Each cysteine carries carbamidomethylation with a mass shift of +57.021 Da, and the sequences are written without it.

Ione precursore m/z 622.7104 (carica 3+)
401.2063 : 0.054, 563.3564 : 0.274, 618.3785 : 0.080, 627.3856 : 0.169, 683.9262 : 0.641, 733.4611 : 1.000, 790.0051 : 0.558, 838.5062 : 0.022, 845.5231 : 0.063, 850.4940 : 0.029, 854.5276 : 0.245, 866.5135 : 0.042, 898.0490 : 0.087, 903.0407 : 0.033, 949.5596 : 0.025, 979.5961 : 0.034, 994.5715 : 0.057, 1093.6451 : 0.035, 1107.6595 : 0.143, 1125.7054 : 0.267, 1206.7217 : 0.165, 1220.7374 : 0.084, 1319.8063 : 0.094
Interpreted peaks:
| m/z | ion |
|---|---|
| 1125.7054 | y10 |
| 563.3564 | y10^2 |
| 627.3856 | y11^2 |
| 683.9262 | y12^2 |
| 733.4611 | y13^2 |
| 790.0051 | y14^2 |
| 854.5276 | y15^2 |
| 898.0490 | y16^2 |
| 401.2063 | b4 |
| 1107.6595 | b10 |
| 618.3785 | y11-H2O^2 |
| 845.5231 | y15-H2O^2 |
Matches: {"ASEIVLQPIREISGLIK": "tentative", "ASEIVIQPIREISGLIK": "tentative"}

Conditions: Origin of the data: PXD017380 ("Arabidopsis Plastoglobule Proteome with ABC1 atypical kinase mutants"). Derived from Arabidopsis thaliana. Conditions of this sample: strain: Col-0; time: 2.5 weeks growth; medium: soil, 16 hour photoperiod. Digestion protease: trypsin. MS used: Q Exactive.